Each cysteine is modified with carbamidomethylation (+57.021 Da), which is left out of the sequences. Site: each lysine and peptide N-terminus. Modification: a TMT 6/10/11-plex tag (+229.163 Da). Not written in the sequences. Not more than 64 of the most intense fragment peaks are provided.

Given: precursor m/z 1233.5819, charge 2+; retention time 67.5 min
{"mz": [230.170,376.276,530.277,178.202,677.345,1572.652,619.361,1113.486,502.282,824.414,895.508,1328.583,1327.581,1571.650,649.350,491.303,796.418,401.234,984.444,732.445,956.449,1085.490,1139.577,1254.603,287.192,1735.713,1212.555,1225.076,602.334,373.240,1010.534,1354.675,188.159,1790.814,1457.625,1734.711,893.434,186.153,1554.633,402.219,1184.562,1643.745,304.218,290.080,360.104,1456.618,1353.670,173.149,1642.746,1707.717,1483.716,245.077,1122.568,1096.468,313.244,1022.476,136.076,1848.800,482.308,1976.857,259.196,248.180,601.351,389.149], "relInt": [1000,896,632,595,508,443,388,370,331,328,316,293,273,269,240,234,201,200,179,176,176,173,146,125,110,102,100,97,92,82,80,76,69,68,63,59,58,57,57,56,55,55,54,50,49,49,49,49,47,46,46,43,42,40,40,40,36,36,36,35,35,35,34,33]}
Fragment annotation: {"376.276": "y1+ +K", "491.303": "y2+ +D", "619.361": "y3+ +Q", "732.445": "y4+ +I", "895.508": "y5+ +Y", "1010.534": "y6+ +D", "1139.577": "y7+ +E", "1254.603": "y8+ +D", "1353.670": "y9+ +V", "1642.746": "y11+ +CE", "287.192": "b1+ +G", "401.234": "b2+ +N", "530.277": "b3+ +E", "677.345": "b4+ +F", "824.414": "b5+ +F", "984.444": "b6+ +C", "1113.486": "b7+ +E", "1212.555": "b8+ +V", "1327.581": "b9+ +D", "1456.618": "b10+ +E", "1571.650": "b11+ +D", "1734.711": "b12+ +Y", "601.351": "y3-H2O+", "602.334": "y3-NH3+", "1096.468": "b7-NH3+", "1554.633": "b11-NH3+", "259.196": "a1+", "373.240": "a2+", "502.282": "a3+", "649.350": "a4+", "796.418": "a5+", "956.449": "a6+", "1085.490": "a7+", "1184.562": "a8+", "1225.076": "parent-NH3++", "245.077": "internal-DE", "290.080": "internal-CE", "360.104": "internal-DED", "389.149": "internal-CEV", "136.076": "imm Y", "230.170": "intact tag", "1328.583": "b9+ iso1", "1354.675": "y9+ iso1", "1457.625": "b10+ iso1", "1572.652": "b11+ iso1", "1643.745": "y11+ iso1", "1735.713": "b12+ iso1"}
Call: GNEFFCEVDEDYIQDK
Match confidence: 99%
Molecular formula: C103[13C]8H162N22[15N]2O37S
Theoretical neutral mass: 2465.1463 Da
Mass error: +1.2 ppm
Explained intensity: 87%
Residues the ladder does not order: none

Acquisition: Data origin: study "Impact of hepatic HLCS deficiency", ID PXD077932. Source species: Mus musculus. Sample conditions: run type: fraction series; material: liver; genotype: Hlcs floxed; time: 24 h fasted; tmt mix: eGFP-injected control and iCre-injected Hlcs liver knockout; fraction: 20. Enzymatic digestion was performed using trypsin. Fragmentation by HCD; spectra measured on Orbitrap Fusion Lumos.